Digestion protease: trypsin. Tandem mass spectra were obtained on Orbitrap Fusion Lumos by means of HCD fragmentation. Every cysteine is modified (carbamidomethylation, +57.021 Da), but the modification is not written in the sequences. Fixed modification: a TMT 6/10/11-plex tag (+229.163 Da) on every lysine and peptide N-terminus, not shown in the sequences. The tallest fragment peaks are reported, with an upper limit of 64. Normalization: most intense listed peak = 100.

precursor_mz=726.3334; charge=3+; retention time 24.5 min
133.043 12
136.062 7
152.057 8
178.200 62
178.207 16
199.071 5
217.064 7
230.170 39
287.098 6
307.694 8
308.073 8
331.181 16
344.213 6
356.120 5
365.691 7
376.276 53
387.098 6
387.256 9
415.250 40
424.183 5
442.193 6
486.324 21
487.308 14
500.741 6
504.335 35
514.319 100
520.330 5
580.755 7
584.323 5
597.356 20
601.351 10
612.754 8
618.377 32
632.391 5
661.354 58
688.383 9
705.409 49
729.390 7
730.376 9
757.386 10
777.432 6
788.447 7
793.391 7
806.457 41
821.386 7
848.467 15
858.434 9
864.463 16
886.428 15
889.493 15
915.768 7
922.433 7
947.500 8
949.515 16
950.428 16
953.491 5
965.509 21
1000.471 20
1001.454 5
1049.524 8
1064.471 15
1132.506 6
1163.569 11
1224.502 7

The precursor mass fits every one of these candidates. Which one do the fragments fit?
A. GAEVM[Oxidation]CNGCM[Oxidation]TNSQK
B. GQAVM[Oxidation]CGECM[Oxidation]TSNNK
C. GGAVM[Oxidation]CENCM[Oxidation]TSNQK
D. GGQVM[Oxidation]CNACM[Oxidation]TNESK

C - GGAVM[Oxidation]CENCM[Oxidation]TSNQK. Number of matched b and y ions: 7 for A, 2 for B, 14 for C and 2 for D.

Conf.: near certain
Annotated peaks:
133.043: imm C(cam)
230.170: intact tag
308.073: internal-M[Oxidation]C
344.213: b2
376.276: y1
387.256: a3
415.250: b3
486.324: y2-H2O
487.308: y2-NH3
504.335: y2
514.319: b4
597.356: b5-CH4SO
601.351: y3-NH3
618.377: y3
661.354: b5
688.383: y4-NH3
705.409: y4
757.386: b6-CH4SO
788.447: y5-H2O
793.391: a6
806.457: y5
821.386: b6
886.428: b7-CH4SO
889.493: y6-CH4SO
922.433: a7
950.428: b7
953.491: y6
1000.471: b8-CH4SO
1049.524: y7-CH4SO
1064.471: b8
1163.569: y8-CH4SO
1224.502: b9